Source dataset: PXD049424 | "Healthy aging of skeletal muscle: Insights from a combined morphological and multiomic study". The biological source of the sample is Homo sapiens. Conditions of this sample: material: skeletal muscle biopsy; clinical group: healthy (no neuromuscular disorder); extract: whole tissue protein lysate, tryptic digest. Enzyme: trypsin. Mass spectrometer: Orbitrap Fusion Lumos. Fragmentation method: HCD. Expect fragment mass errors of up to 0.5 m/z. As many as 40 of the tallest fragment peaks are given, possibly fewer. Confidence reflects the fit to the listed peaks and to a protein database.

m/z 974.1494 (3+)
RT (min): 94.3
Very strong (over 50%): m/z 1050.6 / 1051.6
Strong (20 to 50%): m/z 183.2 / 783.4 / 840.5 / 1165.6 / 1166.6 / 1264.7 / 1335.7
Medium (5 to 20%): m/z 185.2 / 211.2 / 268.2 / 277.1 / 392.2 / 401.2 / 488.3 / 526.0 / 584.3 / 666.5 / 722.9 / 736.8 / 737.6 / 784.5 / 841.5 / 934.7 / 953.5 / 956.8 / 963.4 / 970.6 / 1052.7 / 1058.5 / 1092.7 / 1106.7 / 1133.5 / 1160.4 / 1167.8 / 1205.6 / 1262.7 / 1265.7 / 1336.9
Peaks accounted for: 401.2 (y3), 488.3 (y4), 783.4 (y7), 392.2 (y7(2+)), 840.5 (y8), 953.5 (y9), 1050.6 (y10), 526.0 (y10(2+)), 1165.6 (y11), 1264.7 (y12), 1335.7 (y13), 963.4 (b7), 1205.6 (b9), 1262.7 (b10), 970.6 (y19-H2O(2+)), 784.5 (y7 M+1), 841.5 (y8 M+1), 1051.6 (y10 M+1), 1265.7 (y12 M+1), 1336.9 (y13 M+1)
Assignment: FGC[Glutathione]GPPVEIGPILAVDPLGPPTSPER
Conf.: fair